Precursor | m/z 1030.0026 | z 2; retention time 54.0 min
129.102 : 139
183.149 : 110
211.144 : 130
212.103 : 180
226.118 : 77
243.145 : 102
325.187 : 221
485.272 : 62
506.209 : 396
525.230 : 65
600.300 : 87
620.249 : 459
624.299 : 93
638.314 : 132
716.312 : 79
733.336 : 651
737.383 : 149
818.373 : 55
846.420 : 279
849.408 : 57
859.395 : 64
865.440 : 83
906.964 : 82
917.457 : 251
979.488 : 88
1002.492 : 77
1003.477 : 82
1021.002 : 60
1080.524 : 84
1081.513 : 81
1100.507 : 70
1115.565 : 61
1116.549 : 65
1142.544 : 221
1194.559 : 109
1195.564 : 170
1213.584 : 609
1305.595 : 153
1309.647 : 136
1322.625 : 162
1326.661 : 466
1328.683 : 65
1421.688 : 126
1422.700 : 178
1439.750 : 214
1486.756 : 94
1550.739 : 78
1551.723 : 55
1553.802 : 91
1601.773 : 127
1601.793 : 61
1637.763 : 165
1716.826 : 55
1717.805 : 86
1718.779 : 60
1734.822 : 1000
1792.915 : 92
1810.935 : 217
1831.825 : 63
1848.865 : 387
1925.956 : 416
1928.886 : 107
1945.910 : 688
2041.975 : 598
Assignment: LPNPSEVQNYAILNKEDD [99%]
Formula: C89H139N23O33
Theoretical neutral mass: 2057.9906 Da
Precursor error: +0.0 ppm
Share of listed intensity explained: 83%
Bonds covered: 16 of 17
Taxon: Homo sapiens
Order not fixed by the main ion series: K15-E16
Labelled peaks:
y4 506.209
y5 620.249
y6 733.336
y7 846.420
y8 917.457
y9 1080.524
y10 1194.559
y11 1322.625
y12 1421.688
y13 1550.739
y14 1637.763
y15 1734.822
y16 1848.865
y17 1945.910
b2 211.144
b3 325.187
b6 638.314
b7 737.383
b8 865.440
b9 979.488
b10 1142.544
b11 1213.584
b12 1326.661
b13 1439.750
b14 1553.802
b16 1810.935
b17 1925.956
y6-NH3 716.312
y11-NH3 1305.595
y15-NH3 1717.805
y15-NH3++ 859.395
y16-NH3 1831.825
y17-NH3 1928.886
b11-H2O 1195.564
b12-NH3 1309.647
b16-H2O 1792.915
a2 183.149
parent-H2O++ 1021.002
internal-PN 212.103
internal-NK 243.145
internal-LNKE 485.272
internal-PNPSE 525.230
internal-PNPSEV 624.299
y12 iso1 1422.700

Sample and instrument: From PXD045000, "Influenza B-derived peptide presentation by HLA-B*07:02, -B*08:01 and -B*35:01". Organism(s): Homo sapiens. Experimental condition: strain: C1R.B*07:02; material: B-lymphoblastoid cells; genotype: transfected with HLA-B*07:02; treatment: uninfected; extract: HLA class I peptides immunopurified with W6/32 antibody; fraction: pool 8. Prep note: protease digestion skipped. Instrument = Q Exactive.